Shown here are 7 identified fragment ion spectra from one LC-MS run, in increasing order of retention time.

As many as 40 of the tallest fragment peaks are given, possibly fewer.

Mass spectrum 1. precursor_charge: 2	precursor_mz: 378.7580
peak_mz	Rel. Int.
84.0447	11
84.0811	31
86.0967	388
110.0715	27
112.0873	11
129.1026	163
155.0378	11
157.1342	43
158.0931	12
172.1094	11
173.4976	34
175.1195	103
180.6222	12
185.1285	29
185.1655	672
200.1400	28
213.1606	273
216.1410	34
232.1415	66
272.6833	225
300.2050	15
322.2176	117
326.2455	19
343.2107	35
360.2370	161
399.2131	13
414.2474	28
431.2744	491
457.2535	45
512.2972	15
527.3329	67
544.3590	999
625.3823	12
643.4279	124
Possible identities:
1. LVLAKGR [fairly confident, 95%]
Cleavages seen: 6 of 6
Ion assignments:
ion	m/z
y(5)	544.3590
a(2)	185.1655
y(4)	431.2744
L/I immonium	86.0967
b(2)	213.1606
y(5)(2+)	272.6833
y(3)	360.2370
y(6)	643.4279
y(6)(2+)	322.2176
y(1)	175.1195
y(5)-NH3	527.3329
y(2)	232.1415
internal LA-CO	157.1342
y(3)-NH3	343.2107
y(4)(2+)	216.1410
K-NH3 immonium	84.0811
internal LA	185.1285
internal AK	200.1400
y(4)-NH3	414.2474
b(3)	326.2455
y(1)-NH3	158.0931
R-NH3 immonium	112.0873

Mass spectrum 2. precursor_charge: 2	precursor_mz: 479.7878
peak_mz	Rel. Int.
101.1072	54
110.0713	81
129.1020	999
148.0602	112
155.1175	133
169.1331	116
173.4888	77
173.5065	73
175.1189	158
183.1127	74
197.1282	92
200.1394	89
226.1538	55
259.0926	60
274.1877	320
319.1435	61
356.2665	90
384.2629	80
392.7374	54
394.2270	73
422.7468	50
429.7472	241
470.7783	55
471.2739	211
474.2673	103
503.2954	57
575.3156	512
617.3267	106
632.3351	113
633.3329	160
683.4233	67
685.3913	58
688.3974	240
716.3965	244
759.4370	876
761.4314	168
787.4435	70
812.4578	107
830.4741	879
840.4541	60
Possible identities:
1. KAAITAEVR [confident, 98%]
Cleavages seen: 7 of 8
Ion assignments:
ion	m/z
y(8)	830.4741
y(7)	759.4370
y(5)	575.3156
y(2)	274.1877
y(6)	688.3974
parent-NH3(2+)	471.2739
y(1)	175.1189
y(8)-H2O	812.4578
y(4)	474.2673
a(4)	356.2665
b(2)	200.1394
b(4)	384.2629
b(2)-NH3	183.1127
b(7)	685.3913
parent-H2O(2+)	470.7783
a(1)	101.1072

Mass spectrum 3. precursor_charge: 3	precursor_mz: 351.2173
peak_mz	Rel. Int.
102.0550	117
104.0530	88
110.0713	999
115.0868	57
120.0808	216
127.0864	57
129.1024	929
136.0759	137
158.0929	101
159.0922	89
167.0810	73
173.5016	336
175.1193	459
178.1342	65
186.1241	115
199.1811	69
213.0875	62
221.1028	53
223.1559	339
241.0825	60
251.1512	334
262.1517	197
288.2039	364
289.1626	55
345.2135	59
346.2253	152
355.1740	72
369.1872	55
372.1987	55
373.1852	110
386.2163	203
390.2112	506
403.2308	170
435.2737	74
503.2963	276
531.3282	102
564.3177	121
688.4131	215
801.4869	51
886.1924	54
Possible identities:
1. HLLGKIQSR [confident, 99%]
Cleavages seen: 6 of 8
Ion assignments:
ion	m/z
H immonium	110.0713
y(3)	390.2112
y(1)	175.1193
a(2)	223.1559
b(2)	251.1512
y(4)	503.2963
y(6)	688.4131
y(2)	262.1517
b(3)-H2O	346.2253
internal GK	186.1241
y(3)-NH3	373.1852
y(1)-NH3	158.0929
parent-H2O(3+)	345.2135
y(3)-H2O	372.1987

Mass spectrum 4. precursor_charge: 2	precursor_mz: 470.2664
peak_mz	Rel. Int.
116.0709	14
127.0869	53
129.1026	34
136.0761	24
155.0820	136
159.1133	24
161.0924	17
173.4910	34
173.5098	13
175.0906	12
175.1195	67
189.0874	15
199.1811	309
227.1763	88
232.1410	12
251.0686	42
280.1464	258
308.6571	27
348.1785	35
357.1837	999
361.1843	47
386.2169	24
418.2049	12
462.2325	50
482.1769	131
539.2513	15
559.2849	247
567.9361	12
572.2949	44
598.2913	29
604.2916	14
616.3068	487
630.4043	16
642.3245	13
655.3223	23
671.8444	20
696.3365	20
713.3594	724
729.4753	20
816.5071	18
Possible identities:
1. LLPGPTGER [fairly confident, 95%]
Cleavages seen: 6 of 8
Ion assignments:
ion	m/z
y(7)(2+)	357.1837
y(7)	713.3594
y(6)	616.3068
a(2)	199.1811
y(5)(2+)	280.1464
y(5)	559.2849
internal PG	155.0820
b(2)	227.1763
y(1)	175.1195
internal PG-CO	127.0869
y(4)	462.2325
y(3)	361.1843
y(7)-H2O(2+)	348.1785
y(6)-H2O	598.2913
y(6)(2+)	308.6571
y(7)-NH3	696.3365
internal PGPTGE	539.2513

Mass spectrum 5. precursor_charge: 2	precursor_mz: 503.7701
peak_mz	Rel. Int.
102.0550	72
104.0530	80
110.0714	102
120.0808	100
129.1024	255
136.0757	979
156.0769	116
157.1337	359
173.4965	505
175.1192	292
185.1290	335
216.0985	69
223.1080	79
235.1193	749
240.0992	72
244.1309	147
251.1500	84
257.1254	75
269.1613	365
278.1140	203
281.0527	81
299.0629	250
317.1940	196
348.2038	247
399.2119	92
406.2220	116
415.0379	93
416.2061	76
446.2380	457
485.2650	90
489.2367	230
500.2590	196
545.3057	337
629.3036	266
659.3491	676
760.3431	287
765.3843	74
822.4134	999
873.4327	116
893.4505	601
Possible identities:
1. IAYNVEAAR [confident, 99%]
Cleavages seen: 7 of 8
Ion assignments:
ion	m/z
y(7)	822.4134
Y immonium	136.0757
y(6)	659.3491
y(8)	893.4505
y(4)	446.2380
a(2)	157.1337
y(5)	545.3057
b(2)	185.1290
y(1)	175.1192
internal YN	278.1140
y(3)	317.1940
E immonium	102.0550

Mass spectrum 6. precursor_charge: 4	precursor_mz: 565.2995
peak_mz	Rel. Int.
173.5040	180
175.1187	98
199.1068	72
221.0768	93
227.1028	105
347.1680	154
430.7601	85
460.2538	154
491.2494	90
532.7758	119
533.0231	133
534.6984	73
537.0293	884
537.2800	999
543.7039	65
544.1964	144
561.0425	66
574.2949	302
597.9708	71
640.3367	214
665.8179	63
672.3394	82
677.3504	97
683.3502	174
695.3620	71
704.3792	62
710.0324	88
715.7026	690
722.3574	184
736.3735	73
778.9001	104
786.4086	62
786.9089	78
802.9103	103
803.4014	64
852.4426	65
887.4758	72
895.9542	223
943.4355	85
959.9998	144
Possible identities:
1. IPEKSVSQSDRDTLKNLGDR [confident, 99%]
Cleavages seen: 13 of 19
Ion assignments:
ion	m/z
y(19)(4+) 13C	537.2800
y(19)(4+)	537.0293
y(19)(3+)	715.7026
y(5)	574.2949
y(16)(2+)	895.9542
y(17)(3+)	640.3367
b(13)(2+)	722.3574
y(18)(3+)	683.3502
y(4)	460.2538
y(3)	347.1680
y(17)(2+)	959.9998
internal PE	227.1028
b(14)(2+)	778.9001
y(14)(2+)	802.9103
y(1)	175.1187
internal PE-CO	199.1068
y(12)(2+)	695.3620
parent-NH3(4+)	561.0425
y(15)(2+)	852.4426

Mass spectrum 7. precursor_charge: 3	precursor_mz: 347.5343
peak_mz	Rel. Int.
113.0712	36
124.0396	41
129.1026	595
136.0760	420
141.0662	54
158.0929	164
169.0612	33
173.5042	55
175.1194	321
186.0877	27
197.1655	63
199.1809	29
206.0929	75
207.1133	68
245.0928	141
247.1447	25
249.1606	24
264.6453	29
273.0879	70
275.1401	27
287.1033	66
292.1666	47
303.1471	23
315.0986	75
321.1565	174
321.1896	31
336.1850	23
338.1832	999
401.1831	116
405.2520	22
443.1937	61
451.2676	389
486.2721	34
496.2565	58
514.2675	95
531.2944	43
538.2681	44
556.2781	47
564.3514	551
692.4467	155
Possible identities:
1. NAYKLIYR [confident, 99%]
Cleavages seen: 6 of 7
Ion assignments:
ion	m/z
y(2)	338.1832
y(4)	564.3514
Y immonium	136.0760
y(3)	451.2676
y(1)	175.1194
a(3)	321.1565
a(2)	158.0929
y(5)	692.4467
internal YK	292.1666
b(2)-NH3	169.0612
b(2)	186.0877
internal YKL	405.2520

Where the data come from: Digest: trypsin. The fragments were produced by HCD.